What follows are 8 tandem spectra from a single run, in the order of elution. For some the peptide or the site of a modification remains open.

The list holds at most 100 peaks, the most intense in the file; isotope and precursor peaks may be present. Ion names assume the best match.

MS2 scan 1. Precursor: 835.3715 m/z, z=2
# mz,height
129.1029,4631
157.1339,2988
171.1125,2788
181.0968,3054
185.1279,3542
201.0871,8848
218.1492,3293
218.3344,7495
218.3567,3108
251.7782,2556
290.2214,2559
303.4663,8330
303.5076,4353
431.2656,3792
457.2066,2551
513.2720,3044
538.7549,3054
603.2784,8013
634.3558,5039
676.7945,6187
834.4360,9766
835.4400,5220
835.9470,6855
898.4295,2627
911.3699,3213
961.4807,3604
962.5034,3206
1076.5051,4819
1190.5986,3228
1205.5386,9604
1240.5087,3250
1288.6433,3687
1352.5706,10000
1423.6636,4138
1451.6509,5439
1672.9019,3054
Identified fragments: 1352.5706 is b11, 1205.5386 is b10, 201.0871 is y2-H2O, 603.2784 is b10++, 676.7945 is b11++, 1451.6509 is b12, 1076.5051 is b9, 1423.6636 is a12, 961.4807 is b8, 185.1279 is b2, 538.7549 is b9++, 513.2720 is b5, 157.1339 is a2
Proposed peptide: LAEQAERYDEM[Oxidation]VEA
Certainty: 99%
Precursor mass error: -1.0 ppm; Specificity: one end was not made by the enzyme

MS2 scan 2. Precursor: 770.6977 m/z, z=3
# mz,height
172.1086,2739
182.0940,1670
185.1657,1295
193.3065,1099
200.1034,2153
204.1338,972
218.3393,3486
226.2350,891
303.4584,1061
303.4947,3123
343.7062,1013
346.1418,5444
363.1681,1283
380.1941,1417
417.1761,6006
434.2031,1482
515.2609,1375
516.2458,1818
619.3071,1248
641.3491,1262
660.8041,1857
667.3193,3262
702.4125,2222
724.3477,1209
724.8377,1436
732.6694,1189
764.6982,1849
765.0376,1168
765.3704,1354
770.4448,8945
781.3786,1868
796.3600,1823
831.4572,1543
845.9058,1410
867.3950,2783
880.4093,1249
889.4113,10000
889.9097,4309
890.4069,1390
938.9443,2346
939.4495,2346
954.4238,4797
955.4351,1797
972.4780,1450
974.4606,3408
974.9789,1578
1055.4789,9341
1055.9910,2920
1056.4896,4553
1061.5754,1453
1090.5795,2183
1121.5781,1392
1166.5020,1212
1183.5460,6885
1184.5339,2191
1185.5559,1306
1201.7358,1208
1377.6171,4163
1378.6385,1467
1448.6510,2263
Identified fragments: 889.4113 is y17++, 1055.4789 is y10, 1183.5460 is y11, 417.1761 is b4-NH3, 346.1418 is b3-NH3, 954.4238 is y9, 1056.4896 is y10 isotope, 889.9097 is y17++ isotope, 1377.6171 is y13, 974.4606 is y19++, 667.3193 is y6, 867.3950 is y8, 172.1086 is a2, 938.9443 is y18++, 939.4495 is y18++ isotope, 1448.6510 is y14, 200.1034 is b2, 781.3786 is y15++, 660.8041 is y12++, 764.6982 is parent-H2O+++, 796.3600 is y7, 516.2458 is b5-NH3, 955.4351 is y9 isotope, 182.0940 is b2-H2O, 434.2031 is b4, 972.4780 is b10-H2O, 724.8377 is y14++, 845.9058 is y16++, 890.4069 is y17++ 2nd isotope, 515.2609 is b5-H2O, 765.3704 is parent-H2O+++ 2nd isotope, 363.1681 is b3, 880.4093 is y17-H2O++, 619.3071 is b12-H2O++, 1166.5020 is y11-NH3, 765.0376 is parent-H2O+++ isotope
Proposed peptide: QAYAVSELAGHQTSAESW[Trp->Kynurenin]GTGR
Certainty: 80%

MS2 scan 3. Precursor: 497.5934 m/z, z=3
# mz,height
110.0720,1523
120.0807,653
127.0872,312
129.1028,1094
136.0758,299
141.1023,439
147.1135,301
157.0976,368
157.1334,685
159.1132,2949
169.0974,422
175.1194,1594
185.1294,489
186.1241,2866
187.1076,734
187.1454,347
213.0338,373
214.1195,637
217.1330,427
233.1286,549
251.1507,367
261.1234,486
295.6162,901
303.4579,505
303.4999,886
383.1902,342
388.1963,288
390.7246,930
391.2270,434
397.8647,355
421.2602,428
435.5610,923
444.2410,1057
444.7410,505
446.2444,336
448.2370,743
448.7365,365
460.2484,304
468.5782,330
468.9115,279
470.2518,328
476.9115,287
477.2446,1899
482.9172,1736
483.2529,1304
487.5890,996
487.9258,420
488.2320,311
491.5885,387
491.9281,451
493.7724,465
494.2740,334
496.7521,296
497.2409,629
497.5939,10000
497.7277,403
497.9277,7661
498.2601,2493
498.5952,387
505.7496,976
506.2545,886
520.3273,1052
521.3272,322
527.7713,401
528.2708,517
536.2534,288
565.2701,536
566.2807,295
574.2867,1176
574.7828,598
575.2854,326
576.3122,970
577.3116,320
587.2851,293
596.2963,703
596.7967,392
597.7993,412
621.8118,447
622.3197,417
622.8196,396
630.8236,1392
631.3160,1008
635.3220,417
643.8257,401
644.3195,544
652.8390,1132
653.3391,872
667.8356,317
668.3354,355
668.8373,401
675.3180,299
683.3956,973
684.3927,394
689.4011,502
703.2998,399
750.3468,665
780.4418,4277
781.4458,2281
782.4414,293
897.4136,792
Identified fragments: 497.5939 is parent+++, 497.9277 is parent+++ isotope, 159.1132 is a2, 498.2601 is parent+++ 2nd isotope, 477.2446 is y5, 175.1194 is y1, 110.0720 is immonium H, 652.8390 is y12++, 576.3122 is y6, 435.5610 is y12+++, 295.6162 is b5++, 653.3391 is y12++ isotope, 187.1076 is b2, 596.2963 is y11++, 214.1195 is internal-VGG, 644.3195 is y12-NH3++, 528.2708 is y10++ isotope, 689.4011 is y7, 491.9281 is parent-NH3+++, 169.0974 is b2-H2O, 527.7713 is y10++, 643.8257 is y12-H2O++, 703.2998 is b6, 596.7967 is y11++ isotope, 498.5952 is parent+++ 3rd isotope, 491.5885 is parent-H2O+++, 397.8647 is y11+++, 577.3116 is y6 isotope, 675.3180 is a6, 587.2851 is y11-H2O++
Proposed peptide: SVIHDIVLVGGSTR and a calcium ion in place of two protons (+37.947 Da), position not fixed by the fragments
Certainty: 90%
Protein's organism: Drosophila melanogaster

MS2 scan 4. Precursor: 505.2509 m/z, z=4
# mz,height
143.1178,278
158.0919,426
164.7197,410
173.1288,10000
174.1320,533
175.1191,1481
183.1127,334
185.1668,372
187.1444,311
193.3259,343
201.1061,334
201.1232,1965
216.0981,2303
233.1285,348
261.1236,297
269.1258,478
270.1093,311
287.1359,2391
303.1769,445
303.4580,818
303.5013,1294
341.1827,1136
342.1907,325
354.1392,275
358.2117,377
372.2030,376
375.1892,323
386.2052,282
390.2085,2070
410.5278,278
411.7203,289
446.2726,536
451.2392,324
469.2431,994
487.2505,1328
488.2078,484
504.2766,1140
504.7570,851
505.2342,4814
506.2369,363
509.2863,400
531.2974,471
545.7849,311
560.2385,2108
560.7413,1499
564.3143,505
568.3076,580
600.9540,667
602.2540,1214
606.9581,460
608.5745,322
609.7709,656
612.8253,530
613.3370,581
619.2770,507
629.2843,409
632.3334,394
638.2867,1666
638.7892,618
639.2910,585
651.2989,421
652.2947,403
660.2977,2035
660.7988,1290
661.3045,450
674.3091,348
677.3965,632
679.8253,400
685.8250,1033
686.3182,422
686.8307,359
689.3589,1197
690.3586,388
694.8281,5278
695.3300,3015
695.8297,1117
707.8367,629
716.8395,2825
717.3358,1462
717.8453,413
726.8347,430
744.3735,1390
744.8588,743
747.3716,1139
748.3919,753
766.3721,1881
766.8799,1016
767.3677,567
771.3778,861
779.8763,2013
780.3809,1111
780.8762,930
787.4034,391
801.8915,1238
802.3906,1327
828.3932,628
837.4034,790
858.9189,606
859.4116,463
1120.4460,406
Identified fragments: 173.1288 is a2, 716.8395 is y12++, 287.1359 is internal-TNA, 216.0981 is internal-TN, 560.2385 is y9++, 390.2085 is y3, 660.2977 is y11++, 201.1232 is b2, 766.3721 is y13++, 560.7413 is y9++ isotope, 175.1191 is y1, 717.3358 is y12++ isotope, 487.2505 is b5, 802.3906 is y14++ isotope, 660.7988 is y11++ isotope, 801.8915 is y14++, 766.8799 is y13++ isotope, 469.2431 is b5-H2O, 609.7709 is y10++, 707.8367 is y12-H2O++, 858.9189 is y15++, 568.3076 is b6-H2O, 174.1320 is a2 isotope, 661.3045 is y11++ 2nd isotope, 303.1769 is y2, 158.0919 is y1-NH3, 651.2989 is y11-H2O++, 372.2030 is y3-H2O, 183.1127 is b2-H2O
Proposed peptide: TVTNAVITVPAYFNDSQR, carrying a sodium ion in place of a proton (+21.982 Da) at an undetermined site
Certainty: 90%
Protein's organism: Drosophila melanogaster

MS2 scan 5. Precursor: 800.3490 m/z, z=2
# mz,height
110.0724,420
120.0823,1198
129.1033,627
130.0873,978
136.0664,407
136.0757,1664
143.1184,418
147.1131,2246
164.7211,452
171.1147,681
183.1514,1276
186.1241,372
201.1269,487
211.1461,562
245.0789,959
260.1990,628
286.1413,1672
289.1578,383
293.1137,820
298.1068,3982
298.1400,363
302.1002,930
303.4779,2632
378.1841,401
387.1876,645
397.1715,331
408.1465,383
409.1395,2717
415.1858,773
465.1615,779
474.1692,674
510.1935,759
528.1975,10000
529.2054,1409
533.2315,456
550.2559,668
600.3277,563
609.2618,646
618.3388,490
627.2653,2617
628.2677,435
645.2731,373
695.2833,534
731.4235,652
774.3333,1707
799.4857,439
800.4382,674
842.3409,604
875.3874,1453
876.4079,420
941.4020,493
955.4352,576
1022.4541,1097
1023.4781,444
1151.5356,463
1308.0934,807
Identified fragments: 528.1975 is y4, 298.1068 is y2, 409.1395 is y3-H2O, 627.2653 is y5, 147.1131 is y1, 774.3333 is y6, 286.1413 is b3, 136.0757 is immonium Y, 875.3874 is y7, 529.2054 is y4 isotope, 120.0823 is immonium F, 1022.4541 is y8, 130.0873 is y1-NH3, 245.0789 is internal-DE, 302.1002 is internal-GDE, 293.1137 is internal-EY, 465.1615 is internal-GDEY, 415.1858 is b4, 510.1935 is y4-H2O, 171.1147 is b2, 609.2618 is y5-H2O, 387.1876 is a4, 129.1033 is y1-H2O, 955.4352 is b8-H2O, 628.2677 is y5 isotope, 143.1184 is a2, 397.1715 is b4-H2O
Proposed peptide: IGDEYFTFVTEC[+47.9847]K
Certainty: 40%

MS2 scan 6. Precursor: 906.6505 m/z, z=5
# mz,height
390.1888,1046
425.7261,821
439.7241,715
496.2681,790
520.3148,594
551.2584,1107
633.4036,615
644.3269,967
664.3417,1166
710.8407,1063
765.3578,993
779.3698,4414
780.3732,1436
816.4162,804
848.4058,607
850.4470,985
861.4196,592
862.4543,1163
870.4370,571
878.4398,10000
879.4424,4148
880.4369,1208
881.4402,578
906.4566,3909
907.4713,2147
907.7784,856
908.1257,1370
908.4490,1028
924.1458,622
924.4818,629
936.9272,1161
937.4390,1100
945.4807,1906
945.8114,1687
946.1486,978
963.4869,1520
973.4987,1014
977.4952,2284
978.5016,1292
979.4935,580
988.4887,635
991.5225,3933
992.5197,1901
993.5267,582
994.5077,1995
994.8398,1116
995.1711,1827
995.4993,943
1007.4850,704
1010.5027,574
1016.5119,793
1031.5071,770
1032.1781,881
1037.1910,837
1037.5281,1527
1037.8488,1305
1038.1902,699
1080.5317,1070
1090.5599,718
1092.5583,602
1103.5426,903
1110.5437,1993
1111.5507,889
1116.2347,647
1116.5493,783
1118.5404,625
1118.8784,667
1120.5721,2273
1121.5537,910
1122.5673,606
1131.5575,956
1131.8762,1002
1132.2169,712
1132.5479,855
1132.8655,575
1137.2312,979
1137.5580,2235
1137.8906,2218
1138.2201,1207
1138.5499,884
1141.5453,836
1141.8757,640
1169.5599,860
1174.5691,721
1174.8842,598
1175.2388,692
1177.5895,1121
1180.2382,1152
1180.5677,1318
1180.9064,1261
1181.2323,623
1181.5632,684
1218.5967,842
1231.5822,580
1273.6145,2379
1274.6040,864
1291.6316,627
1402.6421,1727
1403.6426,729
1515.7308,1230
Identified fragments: no assignments
Proposed peptide: unidentified

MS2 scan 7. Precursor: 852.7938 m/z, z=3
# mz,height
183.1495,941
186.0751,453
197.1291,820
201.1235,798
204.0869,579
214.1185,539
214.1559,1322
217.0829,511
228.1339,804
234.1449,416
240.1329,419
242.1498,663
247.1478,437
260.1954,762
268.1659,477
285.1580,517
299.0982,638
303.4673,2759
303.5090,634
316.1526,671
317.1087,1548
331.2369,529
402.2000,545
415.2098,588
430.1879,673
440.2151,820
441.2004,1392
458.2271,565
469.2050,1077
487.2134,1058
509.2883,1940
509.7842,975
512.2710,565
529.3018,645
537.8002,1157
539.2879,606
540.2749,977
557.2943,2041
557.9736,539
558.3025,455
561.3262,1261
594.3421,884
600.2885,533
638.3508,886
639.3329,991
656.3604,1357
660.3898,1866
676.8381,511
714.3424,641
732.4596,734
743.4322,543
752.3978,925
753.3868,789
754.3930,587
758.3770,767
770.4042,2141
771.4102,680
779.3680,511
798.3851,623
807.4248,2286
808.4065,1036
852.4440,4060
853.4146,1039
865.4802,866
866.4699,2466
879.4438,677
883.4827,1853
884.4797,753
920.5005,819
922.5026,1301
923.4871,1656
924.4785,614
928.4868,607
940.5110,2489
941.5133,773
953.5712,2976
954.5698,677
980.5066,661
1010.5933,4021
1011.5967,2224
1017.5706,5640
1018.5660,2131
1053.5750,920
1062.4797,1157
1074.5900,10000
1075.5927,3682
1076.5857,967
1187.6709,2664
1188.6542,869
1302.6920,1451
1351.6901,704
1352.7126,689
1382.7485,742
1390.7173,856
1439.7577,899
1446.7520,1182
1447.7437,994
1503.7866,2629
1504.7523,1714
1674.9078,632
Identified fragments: 1074.5900 is y10, 1017.5706 is y9, 1010.5933 is y10-CH4SO, 1075.5927 is y10 isotope, 953.5712 is y9-CH4SO, 1187.6709 is y11, 1503.7866 is y15, 940.5110 is b9, 866.4699 is b8-NH3, 807.4248 is y7, 1011.5967 is y10-CH4SO isotope, 770.4042 is b7, 1018.5660 is y9 isotope, 557.2943 is b5, 509.2883 is y9++, 660.3898 is y6, 883.4827 is b8, 923.4871 is b9-NH3, 317.1087 is internal-GGSD, 1302.6920 is y12, 441.2004 is b4-NH3, 656.3604 is b6, 214.1559 is a2, 922.5026 is b9-H2O, 561.3262 is y5, 1446.7520 is y14, 537.8002 is y10++, 1447.7437 is y14 isotope, 639.3329 is b6-NH3, 540.2749 is b5-NH3, 752.3978 is y15++, 1053.5750 is b10, 638.3508 is b6-H2O, 594.3421 is y11++, 865.4802 is b8-H2O, 440.2151 is b4-H2O, 920.5005 is y8, 228.1339 is internal-NI, 201.1235 is internal-VT, 753.3868 is b7-NH3, 941.5133 is b9 isotope, 260.1954 is y2, 884.4797 is b8 isotope, 1382.7485 is y14-CH4SO, 1351.6901 is b14-H2O, 771.4102 is b7 isotope, 954.5698 is y9-CH4SO isotope, 316.1526 is internal-TDV, 242.1498 is b2, 529.3018 is a5, 539.2879 is b5-H2O, 754.3930 is b7-NH3 isotope, 458.2271 is b4, 743.4322 is y7-CH4SO, 214.1185 is internal-VN, 331.2369 is y3, 285.1580 is internal-NIG, 217.0829 is internal-TD, 268.1659 is internal-LGP, 558.3025 is b5 isotope
Proposed peptide: QITDVVNIGIGGSDLGPLM[Oxidation]VTEALK
Certainty: 99%
Precursor mass error: +3.1 ppm; Protein's organism: Drosophila melanogaster

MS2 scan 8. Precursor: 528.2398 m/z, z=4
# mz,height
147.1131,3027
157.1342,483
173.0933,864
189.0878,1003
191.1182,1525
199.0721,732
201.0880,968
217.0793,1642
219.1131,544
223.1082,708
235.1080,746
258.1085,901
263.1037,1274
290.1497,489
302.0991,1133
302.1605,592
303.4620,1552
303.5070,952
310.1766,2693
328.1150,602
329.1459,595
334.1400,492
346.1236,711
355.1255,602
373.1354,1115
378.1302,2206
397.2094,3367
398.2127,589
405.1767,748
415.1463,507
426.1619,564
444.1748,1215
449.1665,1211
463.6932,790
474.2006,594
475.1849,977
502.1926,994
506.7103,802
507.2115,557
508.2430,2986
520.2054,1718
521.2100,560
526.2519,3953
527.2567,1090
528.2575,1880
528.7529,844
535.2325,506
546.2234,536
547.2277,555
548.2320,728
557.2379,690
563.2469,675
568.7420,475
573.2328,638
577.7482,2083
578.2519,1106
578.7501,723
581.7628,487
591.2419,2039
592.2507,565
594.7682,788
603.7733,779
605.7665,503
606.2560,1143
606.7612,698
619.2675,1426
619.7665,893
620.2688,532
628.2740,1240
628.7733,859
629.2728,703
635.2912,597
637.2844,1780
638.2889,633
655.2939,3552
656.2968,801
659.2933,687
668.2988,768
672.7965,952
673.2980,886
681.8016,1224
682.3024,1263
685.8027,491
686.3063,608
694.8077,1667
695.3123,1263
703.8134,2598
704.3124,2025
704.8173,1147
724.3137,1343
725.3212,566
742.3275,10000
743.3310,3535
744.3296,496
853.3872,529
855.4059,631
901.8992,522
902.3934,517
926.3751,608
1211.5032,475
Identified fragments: 742.3275 is y6, 526.2519 is y4, 655.2939 is y5, 743.3310 is y6 isotope, 397.2094 is y3, 147.1131 is y1, 508.2430 is y4-H2O, 310.1766 is y2, 703.8134 is y12++, 378.1302 is internal-FDD, 591.2419 is b6, 704.3124 is y12++ isotope, 637.2844 is y5-H2O, 520.2054 is b5, 694.8077 is y12-H2O++, 191.1182 is internal-AF-CO, 724.3137 is y6-H2O, 263.1037 is internal-FD, 695.3123 is y12-H2O++ isotope, 449.1665 is internal-AFDD, 704.8173 is y12++ 2nd isotope, 302.0991 is internal-DDA, 527.2567 is y4 isotope, 502.1926 is b5-H2O, 656.2968 is y5 isotope, 668.2988 is y11++, 405.1767 is b4, 235.1080 is internal-FD-CO, 346.1236 is internal-SEE, 659.2933 is y11-H2O++, 563.2469 is a6, 573.2328 is b6-H2O, 638.2889 is y5-H2O isotope, 855.4059 is y7, 686.3063 is b7-H2O, 926.3751 is b9, 328.1150 is internal-SEE-H2O, 398.2127 is y3 isotope, 725.3212 is y6-H2O isotope, 592.2507 is b6 isotope, 521.2100 is b5 isotope, 219.1131 is internal-AF, 853.3872 is y15++, 901.8992 is y16-H2O++, 902.3934 is y16-H2O++ isotope, 744.3296 is y6 2nd isotope, 334.1400 is internal-AFD, 290.1497 is b3
Proposed peptide: AAFDDAIAELDTLSEESYK with a sodium ion in place of a proton (+21.982 Da); the site is not settled
Certainty: 90%

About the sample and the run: The sample comes from Drosophila melanogaster. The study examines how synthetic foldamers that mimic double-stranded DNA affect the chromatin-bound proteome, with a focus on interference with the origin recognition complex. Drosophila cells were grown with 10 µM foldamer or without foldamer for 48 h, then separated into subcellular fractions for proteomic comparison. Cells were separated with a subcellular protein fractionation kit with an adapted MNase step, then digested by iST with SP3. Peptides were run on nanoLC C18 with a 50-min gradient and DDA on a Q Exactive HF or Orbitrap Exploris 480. Sample details: material: cultured cells; medium: Schneider's Drosophila medium; time: 48 h. The proteins underwent trypsin digestion. Spectra from Q Exactive HF, fragmentation method HCD.